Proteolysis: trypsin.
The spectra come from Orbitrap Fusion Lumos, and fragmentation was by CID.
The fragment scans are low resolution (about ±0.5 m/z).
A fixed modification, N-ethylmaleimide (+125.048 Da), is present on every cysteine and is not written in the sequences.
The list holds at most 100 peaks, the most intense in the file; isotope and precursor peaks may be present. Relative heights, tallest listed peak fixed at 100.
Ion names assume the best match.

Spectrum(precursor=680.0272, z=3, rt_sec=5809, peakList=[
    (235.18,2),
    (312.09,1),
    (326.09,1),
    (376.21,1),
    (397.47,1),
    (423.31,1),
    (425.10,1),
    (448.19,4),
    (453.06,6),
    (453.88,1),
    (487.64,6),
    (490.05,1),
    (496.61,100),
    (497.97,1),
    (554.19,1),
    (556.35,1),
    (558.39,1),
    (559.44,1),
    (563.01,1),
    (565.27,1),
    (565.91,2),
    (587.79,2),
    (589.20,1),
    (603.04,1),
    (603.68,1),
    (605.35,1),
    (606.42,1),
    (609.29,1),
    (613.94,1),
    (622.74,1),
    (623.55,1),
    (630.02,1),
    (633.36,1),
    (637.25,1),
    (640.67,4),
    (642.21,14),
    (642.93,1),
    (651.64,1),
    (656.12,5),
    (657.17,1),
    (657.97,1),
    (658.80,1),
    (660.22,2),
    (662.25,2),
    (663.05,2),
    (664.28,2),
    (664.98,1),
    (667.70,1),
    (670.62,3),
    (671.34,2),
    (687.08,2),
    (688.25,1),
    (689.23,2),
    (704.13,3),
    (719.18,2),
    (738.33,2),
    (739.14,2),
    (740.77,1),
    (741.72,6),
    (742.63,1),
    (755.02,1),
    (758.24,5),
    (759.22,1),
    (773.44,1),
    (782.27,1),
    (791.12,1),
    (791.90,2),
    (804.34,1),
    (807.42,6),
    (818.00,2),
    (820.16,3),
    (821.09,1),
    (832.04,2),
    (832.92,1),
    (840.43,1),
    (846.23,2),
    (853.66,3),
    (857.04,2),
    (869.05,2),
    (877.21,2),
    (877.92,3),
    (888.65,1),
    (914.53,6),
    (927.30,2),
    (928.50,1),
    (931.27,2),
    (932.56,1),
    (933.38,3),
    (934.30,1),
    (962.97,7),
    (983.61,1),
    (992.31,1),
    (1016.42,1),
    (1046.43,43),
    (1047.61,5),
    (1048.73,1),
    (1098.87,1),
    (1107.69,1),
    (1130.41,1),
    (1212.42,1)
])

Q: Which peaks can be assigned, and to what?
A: y7 = 758.24, y8++ +H = 448.19, y9++ +P = 496.61, y12++ +IVD = 660.22, y13++ +Y = 741.72, y14++ +M = 807.42, y16++ +DV = 914.53, y17++ +P = 962.97, y17+++ = 642.21, b6 = 719.18, b9 +IVD = 1046.43, b11++ +PH = 640.67, y9-H2O++ = 487.64, y7 iso1 = 759.22, b9 iso1 = 1047.61

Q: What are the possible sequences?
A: IPDVMYIVDPHAEQIAVK
Probability correct: 99%
Other possibilities: nothing close